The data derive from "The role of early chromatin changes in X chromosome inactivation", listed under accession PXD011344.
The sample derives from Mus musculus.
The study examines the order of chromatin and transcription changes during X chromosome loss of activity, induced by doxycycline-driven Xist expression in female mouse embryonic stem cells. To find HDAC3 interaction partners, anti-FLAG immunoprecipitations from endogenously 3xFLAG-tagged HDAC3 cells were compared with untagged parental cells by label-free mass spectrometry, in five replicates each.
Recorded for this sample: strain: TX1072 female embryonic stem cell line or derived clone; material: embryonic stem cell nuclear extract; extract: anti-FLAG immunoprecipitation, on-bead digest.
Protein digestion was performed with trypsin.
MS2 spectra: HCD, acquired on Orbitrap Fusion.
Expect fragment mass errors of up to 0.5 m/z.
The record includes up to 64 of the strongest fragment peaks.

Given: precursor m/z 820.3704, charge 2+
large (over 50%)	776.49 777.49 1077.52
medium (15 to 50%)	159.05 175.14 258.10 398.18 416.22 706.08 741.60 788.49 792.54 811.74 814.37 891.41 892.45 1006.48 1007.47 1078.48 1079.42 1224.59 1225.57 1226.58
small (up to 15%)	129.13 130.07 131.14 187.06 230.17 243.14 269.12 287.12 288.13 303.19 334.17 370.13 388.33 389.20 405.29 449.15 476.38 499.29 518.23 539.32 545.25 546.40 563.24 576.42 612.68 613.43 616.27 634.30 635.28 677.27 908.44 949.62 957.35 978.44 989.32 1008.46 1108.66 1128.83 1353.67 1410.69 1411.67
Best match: SAAGEFADDPCSSVKR 0.99
Modifications: none | Formula: C67H106N20O26S | Theoretical neutral mass: 1638.7308 Da | Bonds covered: 11 of 15 | Organism: Mus musculus | Measured neutral mass: 1638.726 Da
Assigned peaks:
- 131.14: a(2)
- 159.05: b(2)
- 175.14: y(1)
- 230.17: b(3)
- 269.12: b(4)-H2O
- 287.12: b(4)
- 303.19: y(2)
- 388.33: a(5)
- 398.18: b(5)-H2O
- 416.22: b(5)
- 539.32: y(10)++
- 545.25: b(6)-H2O
- 563.24: b(6)
- 576.42: y(5)
- 612.68: y(11)++
- 616.27: b(7)-H2O
- 634.30: b(7)
- 677.27: y(12)++
- 706.08: y(13)++
- 741.60: y(14)++
- 776.49: y(7)
- 777.49: y(7) iso1
- 891.41: y(8)
- 892.45: y(8) iso1
- 1006.48: y(9)
- 1007.47: y(9) iso1
- 1077.52: y(10)
- 1078.48: y(10) iso1
- 1224.59: y(11)
- 1225.57: y(11) iso1
- 1353.67: y(12)
- 1410.69: y(13)